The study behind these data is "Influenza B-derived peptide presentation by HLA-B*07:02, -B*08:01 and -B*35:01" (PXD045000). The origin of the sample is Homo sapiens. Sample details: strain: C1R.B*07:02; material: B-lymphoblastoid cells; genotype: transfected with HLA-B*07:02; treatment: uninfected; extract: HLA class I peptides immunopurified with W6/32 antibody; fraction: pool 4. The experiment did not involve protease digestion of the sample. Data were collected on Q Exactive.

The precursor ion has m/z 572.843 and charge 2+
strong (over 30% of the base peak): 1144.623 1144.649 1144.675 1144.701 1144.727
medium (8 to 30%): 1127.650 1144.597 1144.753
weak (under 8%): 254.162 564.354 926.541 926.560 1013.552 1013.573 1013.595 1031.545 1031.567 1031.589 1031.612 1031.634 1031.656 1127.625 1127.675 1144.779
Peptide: RPRKTSSLSL
P(correct): 90%
PTMs: none
Molecular formula: C48H89N17O15
Calculated monoisotopic mass: 1143.6724 Da
Share of listed intensity explained: 24%
Backbone bonds with an ion: 3 of 9
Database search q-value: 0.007
Source protein: Retinoblastoma-like protein 2 (RBL2, Q08999)
Position in protein: 829-838
Ions assigned: 254.162 [b_2], 926.560 [b_8], 1013.595 [b_9], 1144.675 [p]